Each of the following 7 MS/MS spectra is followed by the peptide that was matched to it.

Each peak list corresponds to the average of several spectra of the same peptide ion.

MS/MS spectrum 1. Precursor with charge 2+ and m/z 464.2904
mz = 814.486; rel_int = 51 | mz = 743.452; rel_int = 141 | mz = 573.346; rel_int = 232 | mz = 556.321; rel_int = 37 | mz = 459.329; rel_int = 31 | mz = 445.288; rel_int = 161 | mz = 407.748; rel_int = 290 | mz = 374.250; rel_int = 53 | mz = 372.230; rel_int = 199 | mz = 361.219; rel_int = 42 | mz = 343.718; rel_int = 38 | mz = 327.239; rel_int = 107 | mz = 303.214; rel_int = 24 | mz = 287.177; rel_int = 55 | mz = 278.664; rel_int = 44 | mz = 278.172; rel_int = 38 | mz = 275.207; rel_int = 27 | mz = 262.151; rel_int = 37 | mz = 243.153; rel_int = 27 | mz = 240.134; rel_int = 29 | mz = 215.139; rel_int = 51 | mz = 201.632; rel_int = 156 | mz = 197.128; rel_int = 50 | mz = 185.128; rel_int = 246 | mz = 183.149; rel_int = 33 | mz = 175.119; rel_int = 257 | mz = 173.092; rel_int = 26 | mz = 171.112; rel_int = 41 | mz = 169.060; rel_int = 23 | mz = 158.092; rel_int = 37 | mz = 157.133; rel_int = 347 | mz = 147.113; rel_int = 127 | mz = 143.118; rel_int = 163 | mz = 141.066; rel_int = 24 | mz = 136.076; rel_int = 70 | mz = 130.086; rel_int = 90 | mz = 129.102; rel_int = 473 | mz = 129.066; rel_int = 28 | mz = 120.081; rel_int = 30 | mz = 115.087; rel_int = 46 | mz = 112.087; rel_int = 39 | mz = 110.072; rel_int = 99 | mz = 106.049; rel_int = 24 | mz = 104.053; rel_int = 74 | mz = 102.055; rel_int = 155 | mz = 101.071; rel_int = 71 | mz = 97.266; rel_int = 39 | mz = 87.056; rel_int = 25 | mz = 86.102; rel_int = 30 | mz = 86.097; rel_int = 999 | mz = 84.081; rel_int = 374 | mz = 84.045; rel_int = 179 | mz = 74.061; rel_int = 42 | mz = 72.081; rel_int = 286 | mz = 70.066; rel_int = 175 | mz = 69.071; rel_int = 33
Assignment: IAGIQAAKR
Estimated confidence: very high
Modifications: none; Formula: C40H74N14O11; Explained intensity: 62%; Organism: Escherichia coli
Fragment ions:
* 175.119 = y1
* 303.214 = y2
* 374.250 = y3
* 445.288 = y4
* 573.346 = y5
* 287.177 = y5++
* 343.718 = y6++
* 743.452 = y7
* 372.230 = y7++
* 814.486 = y8
* 407.748 = y8++
* 185.128 = b2
* 158.092 = y1-NH3
* 556.321 = y5-NH3
* 278.664 = y5-NH3++
* 157.133 = a2
* 129.066 = int. AG
* 143.118 = int. GI-CO
* 171.112 = int. GI
* 84.045 = Q-NH3 immonium
* 84.081 = K-NH3 immonium
* 86.097 = L/I immonium
* 101.071 = Q immonium
* 112.087 = R-NH3 immonium

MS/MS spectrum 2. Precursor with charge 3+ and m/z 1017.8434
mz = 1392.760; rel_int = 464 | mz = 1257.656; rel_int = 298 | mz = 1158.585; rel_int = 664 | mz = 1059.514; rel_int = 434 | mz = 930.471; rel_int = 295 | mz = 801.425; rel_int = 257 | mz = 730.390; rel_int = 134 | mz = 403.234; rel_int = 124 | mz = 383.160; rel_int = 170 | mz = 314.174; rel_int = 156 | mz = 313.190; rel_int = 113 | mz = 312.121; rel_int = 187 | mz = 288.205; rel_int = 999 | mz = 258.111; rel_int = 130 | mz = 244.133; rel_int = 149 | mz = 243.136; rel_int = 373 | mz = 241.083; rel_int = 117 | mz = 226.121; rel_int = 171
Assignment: IEAEEEKFDFSILDKVVEEANNVDIR
Estimated confidence: high
Modifications: none; Formula: C134H211N33O48; Explained intensity: 74%; Organism: Escherichia coli
Fragment ions:
* 288.205 = y2
* 403.234 = y3
* 730.390 = y6
* 801.425 = y7
* 930.471 = y8
* 1059.514 = y9
* 1158.585 = y10
* 1257.656 = y11
* 243.136 = b2
* 314.174 = b3
* 244.133 = int. DK

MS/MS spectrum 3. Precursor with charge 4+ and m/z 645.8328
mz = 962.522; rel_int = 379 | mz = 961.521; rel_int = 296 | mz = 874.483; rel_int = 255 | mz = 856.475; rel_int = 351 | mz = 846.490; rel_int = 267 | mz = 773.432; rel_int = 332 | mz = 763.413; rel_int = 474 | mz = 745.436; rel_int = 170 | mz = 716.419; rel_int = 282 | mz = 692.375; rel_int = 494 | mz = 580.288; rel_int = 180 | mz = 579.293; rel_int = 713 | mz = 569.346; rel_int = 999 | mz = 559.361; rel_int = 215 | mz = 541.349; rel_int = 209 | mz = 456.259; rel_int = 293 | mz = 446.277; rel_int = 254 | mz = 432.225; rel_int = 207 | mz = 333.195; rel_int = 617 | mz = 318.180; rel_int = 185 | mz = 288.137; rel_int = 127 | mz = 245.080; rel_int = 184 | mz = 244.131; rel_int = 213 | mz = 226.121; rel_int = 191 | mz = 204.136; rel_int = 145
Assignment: KDPDVVAHIDAIWDELAIFNNGK
Estimated confidence: high
Modifications: none; Formula: C117H178N30O36; Explained intensity: 35%; Organism: Escherichia coli
Fragment ions:
* 204.136 = y2
* 318.180 = y3
* 432.225 = y4
* 579.293 = y5
* 692.375 = y6
* 763.413 = y7
* 244.131 = b2
* 226.121 = b2-H2O
* 580.288 = y5 isotope

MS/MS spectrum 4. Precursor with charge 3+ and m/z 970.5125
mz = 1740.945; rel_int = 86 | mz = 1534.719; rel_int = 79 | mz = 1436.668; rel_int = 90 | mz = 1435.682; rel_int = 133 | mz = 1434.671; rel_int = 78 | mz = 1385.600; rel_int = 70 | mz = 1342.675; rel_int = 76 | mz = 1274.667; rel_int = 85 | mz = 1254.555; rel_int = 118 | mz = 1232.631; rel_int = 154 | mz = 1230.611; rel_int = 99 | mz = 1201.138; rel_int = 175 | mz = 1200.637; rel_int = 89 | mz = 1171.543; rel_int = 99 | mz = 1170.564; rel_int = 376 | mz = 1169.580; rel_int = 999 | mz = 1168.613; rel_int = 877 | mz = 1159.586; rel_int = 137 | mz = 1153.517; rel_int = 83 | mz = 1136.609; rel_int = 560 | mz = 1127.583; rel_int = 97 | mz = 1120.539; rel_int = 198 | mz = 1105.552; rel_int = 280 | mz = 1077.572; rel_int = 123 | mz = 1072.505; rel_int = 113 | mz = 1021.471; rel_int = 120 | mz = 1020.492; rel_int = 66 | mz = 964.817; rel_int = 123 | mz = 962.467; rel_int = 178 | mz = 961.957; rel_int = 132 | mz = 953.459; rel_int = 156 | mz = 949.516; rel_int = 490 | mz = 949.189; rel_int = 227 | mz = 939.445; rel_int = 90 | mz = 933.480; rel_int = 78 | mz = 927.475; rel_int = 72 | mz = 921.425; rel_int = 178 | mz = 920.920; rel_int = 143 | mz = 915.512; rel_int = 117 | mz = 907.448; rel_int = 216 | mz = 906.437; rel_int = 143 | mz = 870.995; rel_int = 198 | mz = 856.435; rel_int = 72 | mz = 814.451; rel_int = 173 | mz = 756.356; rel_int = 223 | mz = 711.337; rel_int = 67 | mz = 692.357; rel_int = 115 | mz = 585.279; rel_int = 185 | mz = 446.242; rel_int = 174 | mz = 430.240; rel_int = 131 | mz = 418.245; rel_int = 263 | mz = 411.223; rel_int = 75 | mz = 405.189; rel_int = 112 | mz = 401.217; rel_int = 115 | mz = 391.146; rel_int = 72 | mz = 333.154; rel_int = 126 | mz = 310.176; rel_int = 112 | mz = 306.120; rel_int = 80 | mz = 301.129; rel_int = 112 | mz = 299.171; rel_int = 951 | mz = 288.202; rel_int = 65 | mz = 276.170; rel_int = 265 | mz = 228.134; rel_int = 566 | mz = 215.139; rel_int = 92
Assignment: INAFKPTADRPFVLGLPTGGTPM(+15.99)TTYK
Estimated confidence: high
Modifications: oxidation on M23; Formula: C133H209N33O38S; Explained intensity: 61%; Organism: Escherichia coli
Fragment ions:
* 310.176 = y2
* 411.223 = y3
* 756.356 = y6
* 1072.505 = y10
* 585.279 = y11++
* 1168.613 = y22++
* 1232.631 = y23++
* 228.134 = b2
* 299.171 = b3
* 446.242 = b4
* 814.451 = b15++
* 1740.945 = b16
* 870.995 = b16++
* 1077.572 = b21++
* 692.357 = y6-CH4SO
* 907.448 = y9-CH4SO
* 953.459 = y9-H2O
* 1105.552 = y11-CH4SO
* 1435.682 = y14-NH3
* 1136.609 = y22-CH4SO++
* 1159.586 = y22-H2O++
* 1200.637 = y23-CH4SO++
* 418.245 = a4
* 949.189 = precursor-CH4SO+++
* 964.817 = precursor-NH3+++
* 276.170 = int. FK
* 333.154 = int. NAF
* 949.516 = precursor-CH4SO+++ isotope
* 1201.138 = y23-CH4SO++ isotope
* 1436.668 = y14-NH3 isotope

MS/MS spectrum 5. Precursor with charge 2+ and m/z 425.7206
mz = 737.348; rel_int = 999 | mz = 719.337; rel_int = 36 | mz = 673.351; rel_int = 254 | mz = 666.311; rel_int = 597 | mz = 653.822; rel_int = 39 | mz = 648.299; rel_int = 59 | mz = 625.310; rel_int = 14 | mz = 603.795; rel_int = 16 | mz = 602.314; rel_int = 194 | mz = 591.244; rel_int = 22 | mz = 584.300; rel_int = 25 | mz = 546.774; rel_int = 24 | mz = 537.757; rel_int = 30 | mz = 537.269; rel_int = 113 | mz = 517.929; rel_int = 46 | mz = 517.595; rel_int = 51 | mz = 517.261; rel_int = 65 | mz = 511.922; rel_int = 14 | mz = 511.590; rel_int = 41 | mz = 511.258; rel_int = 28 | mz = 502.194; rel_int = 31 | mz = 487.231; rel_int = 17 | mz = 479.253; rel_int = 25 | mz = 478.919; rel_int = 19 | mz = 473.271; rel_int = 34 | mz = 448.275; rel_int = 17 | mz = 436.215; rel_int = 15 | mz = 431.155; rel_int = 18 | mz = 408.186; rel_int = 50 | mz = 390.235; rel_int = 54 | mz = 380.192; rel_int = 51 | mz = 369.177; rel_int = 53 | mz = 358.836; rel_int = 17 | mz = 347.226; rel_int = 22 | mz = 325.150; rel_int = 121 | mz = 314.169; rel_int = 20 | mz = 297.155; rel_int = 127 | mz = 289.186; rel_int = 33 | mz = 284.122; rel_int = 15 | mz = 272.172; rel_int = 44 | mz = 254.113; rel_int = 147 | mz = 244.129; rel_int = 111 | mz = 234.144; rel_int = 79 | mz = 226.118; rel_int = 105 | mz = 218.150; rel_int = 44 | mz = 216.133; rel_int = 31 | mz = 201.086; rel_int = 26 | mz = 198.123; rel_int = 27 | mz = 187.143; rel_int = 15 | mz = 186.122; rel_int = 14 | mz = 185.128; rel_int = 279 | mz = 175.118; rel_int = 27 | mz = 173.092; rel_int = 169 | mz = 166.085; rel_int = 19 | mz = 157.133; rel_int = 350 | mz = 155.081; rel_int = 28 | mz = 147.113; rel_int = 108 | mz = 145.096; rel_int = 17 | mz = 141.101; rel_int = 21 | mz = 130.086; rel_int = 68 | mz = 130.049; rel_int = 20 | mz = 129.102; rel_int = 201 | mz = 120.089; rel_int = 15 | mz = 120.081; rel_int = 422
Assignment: IAEM(+15.99)TAAK
Estimated confidence: very high
Modifications: oxidation on M4; Formula: C35H63N9O13S; Explained intensity: 70%; Organism: Escherichia coli
Fragment ions:
* 147.113 = y1
* 218.150 = y2
* 289.186 = y3
* 390.235 = y4
* 537.269 = y5
* 666.311 = y6
* 737.348 = y7
* 369.177 = y7++
* 185.128 = b2
* 314.169 = b3
* 129.102 = y1-H2O
* 130.086 = y1-NH3
* 473.271 = y5-CH4SO
* 602.314 = y6-CH4SO
* 648.299 = y6-H2O
* 325.150 = y6-NH3++
* 673.351 = y7-CH4SO
* 719.337 = y7-H2O
* 157.133 = a2
* 145.096 = int. TA-CO
* 155.081 = int. TA-H2O
* 173.092 = int. TA
* 201.086 = int. AE
* 226.118 = int. TAA-H2O
* 244.129 = int. TAA

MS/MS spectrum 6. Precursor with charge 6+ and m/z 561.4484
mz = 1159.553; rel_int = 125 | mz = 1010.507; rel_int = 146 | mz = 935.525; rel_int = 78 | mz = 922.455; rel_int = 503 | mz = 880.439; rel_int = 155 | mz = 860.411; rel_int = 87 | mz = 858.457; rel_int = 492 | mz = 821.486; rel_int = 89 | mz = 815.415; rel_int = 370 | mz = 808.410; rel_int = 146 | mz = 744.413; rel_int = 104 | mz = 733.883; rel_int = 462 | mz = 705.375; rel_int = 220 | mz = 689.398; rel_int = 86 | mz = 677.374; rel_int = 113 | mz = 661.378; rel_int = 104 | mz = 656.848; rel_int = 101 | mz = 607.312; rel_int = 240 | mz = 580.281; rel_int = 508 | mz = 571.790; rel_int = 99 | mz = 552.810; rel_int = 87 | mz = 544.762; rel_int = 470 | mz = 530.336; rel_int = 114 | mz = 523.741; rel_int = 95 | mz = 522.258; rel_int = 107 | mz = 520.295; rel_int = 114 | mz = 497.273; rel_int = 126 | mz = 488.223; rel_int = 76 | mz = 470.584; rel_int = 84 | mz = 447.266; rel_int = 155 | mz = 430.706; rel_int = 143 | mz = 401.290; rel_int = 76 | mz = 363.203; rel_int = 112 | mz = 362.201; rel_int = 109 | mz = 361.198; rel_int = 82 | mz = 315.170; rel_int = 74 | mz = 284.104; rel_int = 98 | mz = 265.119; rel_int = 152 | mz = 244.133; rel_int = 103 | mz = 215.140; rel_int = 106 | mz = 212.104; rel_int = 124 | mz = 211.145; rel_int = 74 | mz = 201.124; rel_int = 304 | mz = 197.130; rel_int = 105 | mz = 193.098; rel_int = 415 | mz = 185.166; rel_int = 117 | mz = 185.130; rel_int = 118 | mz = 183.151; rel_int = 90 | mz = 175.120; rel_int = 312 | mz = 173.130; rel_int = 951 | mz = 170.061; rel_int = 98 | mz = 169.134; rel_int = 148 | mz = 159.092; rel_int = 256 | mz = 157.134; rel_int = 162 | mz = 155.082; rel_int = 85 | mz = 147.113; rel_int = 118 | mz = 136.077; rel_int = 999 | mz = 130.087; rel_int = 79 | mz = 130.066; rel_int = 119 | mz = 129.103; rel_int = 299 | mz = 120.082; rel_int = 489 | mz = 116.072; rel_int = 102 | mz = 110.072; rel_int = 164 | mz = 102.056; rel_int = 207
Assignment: IAGHHSQEIDAILGYEYGPVAVHRDDMITR
Estimated confidence: high
Modifications: none; Formula: C147H227N43O46S; Explained intensity: 42%; Organism: Escherichia coli
Fragment ions:
* 175.120 = y1
* 520.295 = y4
* 522.258 = y8++
* 571.790 = y9++
* 607.312 = y10++
* 656.848 = y11++
* 705.375 = y12++
* 470.584 = y12+++
* 733.883 = y13++
* 815.415 = y14++
* 185.130 = b2
* 860.411 = b8
* 430.706 = b8++
* 544.762 = b10++
* 1159.553 = b11
* 580.281 = b11++
* 361.198 = b4-H2O
* 157.134 = a2
* 447.266 = int. ILGY
* 102.056 = E immonium
* 110.072 = H immonium
* 136.077 = Y immonium

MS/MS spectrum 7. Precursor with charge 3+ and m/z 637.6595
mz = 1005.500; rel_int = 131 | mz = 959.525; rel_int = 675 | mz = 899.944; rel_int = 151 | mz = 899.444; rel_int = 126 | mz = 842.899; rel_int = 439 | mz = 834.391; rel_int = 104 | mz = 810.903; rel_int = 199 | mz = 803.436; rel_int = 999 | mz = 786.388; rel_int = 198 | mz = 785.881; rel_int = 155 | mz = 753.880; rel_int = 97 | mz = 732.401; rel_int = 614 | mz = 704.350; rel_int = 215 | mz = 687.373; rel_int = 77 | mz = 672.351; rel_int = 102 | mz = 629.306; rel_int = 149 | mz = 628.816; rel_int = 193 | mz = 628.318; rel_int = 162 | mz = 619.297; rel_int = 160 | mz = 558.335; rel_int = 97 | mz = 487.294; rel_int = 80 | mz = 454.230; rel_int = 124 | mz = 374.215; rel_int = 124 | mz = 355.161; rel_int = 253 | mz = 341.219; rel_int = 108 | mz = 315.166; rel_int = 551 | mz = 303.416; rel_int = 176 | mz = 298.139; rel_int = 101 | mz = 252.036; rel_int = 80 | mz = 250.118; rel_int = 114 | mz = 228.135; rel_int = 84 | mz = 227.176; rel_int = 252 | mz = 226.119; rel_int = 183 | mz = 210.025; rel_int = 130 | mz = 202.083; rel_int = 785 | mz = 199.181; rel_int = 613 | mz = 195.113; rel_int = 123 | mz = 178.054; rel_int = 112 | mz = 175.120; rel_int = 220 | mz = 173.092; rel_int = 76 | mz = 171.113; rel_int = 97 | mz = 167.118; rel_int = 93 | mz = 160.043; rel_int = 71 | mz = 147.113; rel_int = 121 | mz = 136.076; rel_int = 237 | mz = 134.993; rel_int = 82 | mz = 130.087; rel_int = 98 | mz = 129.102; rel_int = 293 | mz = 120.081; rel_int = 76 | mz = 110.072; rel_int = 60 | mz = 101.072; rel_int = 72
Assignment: ILNYTNTEM(+15.99)KEAIAQR
Estimated confidence: very high
Modifications: oxidation on M9; Formula: C81H135N23O28S; Explained intensity: 34%; Organism: Escherichia coli
Fragment ions:
* 175.120 = y1
* 374.215 = y3
* 487.294 = y4
* 558.335 = y5
* 687.373 = y6
* 704.350 = y12++
* 785.881 = y13++
* 842.899 = y14++
* 899.444 = y15++
* 227.176 = b2
* 341.219 = b3
* 672.351 = y12-CH4SO++
* 753.880 = y13-CH4SO++
* 810.903 = y14-CH4SO++
* 834.391 = y14-NH3++
* 199.181 = a2
* 101.072 = Q immonium
* 136.076 = Y immonium
* 786.388 = y13++ isotope
* 899.944 = y15++ isotope

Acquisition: This sample is of Escherichia coli origin. Frag. method: HCD.